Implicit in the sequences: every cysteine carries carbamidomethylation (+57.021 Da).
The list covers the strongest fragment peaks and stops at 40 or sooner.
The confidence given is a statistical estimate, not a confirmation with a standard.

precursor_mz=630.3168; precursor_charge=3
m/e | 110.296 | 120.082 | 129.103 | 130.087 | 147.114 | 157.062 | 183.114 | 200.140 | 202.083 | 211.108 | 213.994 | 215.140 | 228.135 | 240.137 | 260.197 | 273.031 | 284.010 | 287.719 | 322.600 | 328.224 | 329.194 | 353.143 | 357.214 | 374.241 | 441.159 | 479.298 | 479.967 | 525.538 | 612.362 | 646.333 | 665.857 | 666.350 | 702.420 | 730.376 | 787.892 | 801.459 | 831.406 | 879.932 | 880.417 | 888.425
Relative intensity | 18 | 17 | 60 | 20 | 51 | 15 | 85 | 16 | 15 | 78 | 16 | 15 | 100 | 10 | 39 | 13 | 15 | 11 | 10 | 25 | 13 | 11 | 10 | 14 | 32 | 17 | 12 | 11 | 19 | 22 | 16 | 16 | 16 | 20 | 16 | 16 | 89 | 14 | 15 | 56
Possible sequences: {"LNSDEEEDRVSLQNLK": "near certain, 99%"}
Modified residues: none
Precursor mass error: +5.9 ppm
Share of listed intensity explained: 60%
Protein: Zinc finger HIT domain-containing protein 3 (ZNHIT3, Q15649)
Residues: 78-93
Taxon: Homo sapiens
Measured neutral mass: 1887.929 Da
Annotated peaks: 147.114: y1; 260.197: y2; 374.241: y3; 702.420: y6; 479.298: y8²⁺; 665.857: y11²⁺; 730.376: y12²⁺; 787.892: y13²⁺; 831.406: y14²⁺; 888.425: y15²⁺; 228.135: b2; 129.103: y1-H2O; 130.087: y1-NH3; 357.214: y3-NH3; 211.108: b2-NH3; 200.140: a2; 202.083: internal NS

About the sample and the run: Source species: Homo sapiens. Note that fragmentation was by HCD.